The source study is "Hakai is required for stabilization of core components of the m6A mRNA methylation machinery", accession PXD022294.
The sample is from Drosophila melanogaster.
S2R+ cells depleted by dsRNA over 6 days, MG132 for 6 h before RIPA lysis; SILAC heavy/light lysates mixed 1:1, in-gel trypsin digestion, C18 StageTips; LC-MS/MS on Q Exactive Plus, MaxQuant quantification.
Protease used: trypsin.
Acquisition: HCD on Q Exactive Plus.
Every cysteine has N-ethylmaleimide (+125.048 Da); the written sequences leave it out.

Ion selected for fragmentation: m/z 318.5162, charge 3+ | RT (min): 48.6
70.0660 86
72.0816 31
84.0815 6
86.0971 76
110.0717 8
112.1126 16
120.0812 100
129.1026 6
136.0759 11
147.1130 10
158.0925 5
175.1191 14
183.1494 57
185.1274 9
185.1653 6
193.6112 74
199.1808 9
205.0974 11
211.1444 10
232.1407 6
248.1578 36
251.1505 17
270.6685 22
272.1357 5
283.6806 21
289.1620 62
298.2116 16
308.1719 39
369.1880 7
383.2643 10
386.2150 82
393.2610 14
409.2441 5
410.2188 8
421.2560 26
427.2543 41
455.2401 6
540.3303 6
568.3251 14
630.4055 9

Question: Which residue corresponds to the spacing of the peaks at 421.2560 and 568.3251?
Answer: The two peaks differ by 147.0691; this matches phenylalanine (F), residue mass 147.0684.

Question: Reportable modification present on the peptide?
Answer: No modifications to list.

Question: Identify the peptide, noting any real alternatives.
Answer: {"LHGIFPGGR": "secure, 99%"}

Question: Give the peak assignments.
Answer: {"y1": 175.1191, "y2": 232.1407, "y3": 289.1620, "y4": 386.2150, "y4++": 193.6112, "b2": 251.1505, "b3": 308.1719, "b4": 421.2560, "b5": 568.3251, "y1-NH3": 158.0925, "y3-NH3": 272.1357, "y4-NH3": 369.1880, "a4": 393.2610, "a5": 540.3303, "internal HGIF": 455.2401, "immonium P": 70.0660, "immonium L/I": 86.0971, "immonium H": 110.0717, "immonium F": 120.0812}